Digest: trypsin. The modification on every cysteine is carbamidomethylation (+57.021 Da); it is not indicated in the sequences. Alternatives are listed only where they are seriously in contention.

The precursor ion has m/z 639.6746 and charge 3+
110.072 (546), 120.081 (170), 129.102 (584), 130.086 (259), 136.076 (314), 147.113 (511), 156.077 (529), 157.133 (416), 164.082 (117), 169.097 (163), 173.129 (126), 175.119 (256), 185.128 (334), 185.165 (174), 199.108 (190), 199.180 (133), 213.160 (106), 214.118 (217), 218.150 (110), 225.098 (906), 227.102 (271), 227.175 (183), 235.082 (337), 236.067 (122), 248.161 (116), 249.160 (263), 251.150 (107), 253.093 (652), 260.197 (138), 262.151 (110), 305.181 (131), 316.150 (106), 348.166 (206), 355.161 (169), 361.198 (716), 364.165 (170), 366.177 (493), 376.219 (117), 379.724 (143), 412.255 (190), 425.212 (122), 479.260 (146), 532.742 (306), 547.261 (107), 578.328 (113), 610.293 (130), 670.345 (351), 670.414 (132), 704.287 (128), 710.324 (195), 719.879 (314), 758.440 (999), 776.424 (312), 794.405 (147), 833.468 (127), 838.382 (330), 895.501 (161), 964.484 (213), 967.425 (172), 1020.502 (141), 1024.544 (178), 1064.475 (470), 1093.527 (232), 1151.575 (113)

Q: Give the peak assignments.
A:
147.113	y1
218.150	y2
305.181	y3
376.219	y4
758.440	y8
379.724	y8^2+
895.501	y9
1024.544	y10
670.345	y13^2+
719.879	y14^2+
776.424	y15^2+
253.093	b2
366.177	b3
479.260	b4
578.328	b5
794.405	b7
129.102	y1-H2O
130.086	y1-NH3
235.082	b2-H2O
236.067	b2-NH3
348.166	b3-H2O
225.098	a2
157.133	internal IA-CO
169.097	internal PA
185.128	internal IA
185.165	internal IV-CO
199.180	internal II-CO
213.160	internal IV
227.175	internal II
251.150	internal HI
316.150	internal VSE
110.072	imm(H)

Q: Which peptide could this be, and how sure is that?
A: N(deam)HIIVSEVEHPATIASAK (prob. 98%)

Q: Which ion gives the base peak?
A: The peak at m/z 758.440 is assigned to y8, which represents the last 8 residues (PATIASAK), charge 1+.